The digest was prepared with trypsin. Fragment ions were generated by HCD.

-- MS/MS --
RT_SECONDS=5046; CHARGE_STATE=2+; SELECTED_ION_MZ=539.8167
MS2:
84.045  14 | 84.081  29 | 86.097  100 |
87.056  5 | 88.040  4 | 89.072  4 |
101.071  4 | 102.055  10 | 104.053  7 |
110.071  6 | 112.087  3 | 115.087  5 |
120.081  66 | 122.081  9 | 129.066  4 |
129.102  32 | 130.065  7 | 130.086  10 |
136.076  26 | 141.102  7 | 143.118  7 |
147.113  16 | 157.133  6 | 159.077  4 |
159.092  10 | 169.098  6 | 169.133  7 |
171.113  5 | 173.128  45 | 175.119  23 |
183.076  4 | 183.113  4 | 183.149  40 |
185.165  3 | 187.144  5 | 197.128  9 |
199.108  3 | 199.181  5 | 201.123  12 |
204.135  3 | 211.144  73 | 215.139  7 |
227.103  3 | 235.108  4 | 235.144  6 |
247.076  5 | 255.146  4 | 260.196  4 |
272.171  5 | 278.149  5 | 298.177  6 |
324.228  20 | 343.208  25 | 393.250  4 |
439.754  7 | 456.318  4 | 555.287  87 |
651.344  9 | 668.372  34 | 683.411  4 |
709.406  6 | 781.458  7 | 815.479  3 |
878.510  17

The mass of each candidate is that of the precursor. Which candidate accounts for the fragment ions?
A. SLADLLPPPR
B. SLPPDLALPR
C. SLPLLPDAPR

C, i.e. SLPLLPDAPR. Ion matches (b and y): 5 for A, 7 for B and 11 for C.

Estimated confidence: 0.99
Ion assignments: 86.097 is imm L/I; 88.040 is imm D; 112.087 is imm R-NH3; 141.102 is int(AP-CO); 169.098 is int(AP); 173.128 is a2; 175.119 is y1; 183.113 is b2-H2O; 183.149 is int(LP-CO); 201.123 is b2; 211.144 is int(LP); 255.146 is y2-NH3; 272.171 is y2; 278.149 is y5++; 298.177 is b3; 324.228 is int(LPL); 343.208 is y3; 393.250 is b4-H2O; 439.754 is y8++; 555.287 is y5; 651.344 is y6-NH3; 668.372 is y6; 781.458 is y7; 878.510 is y8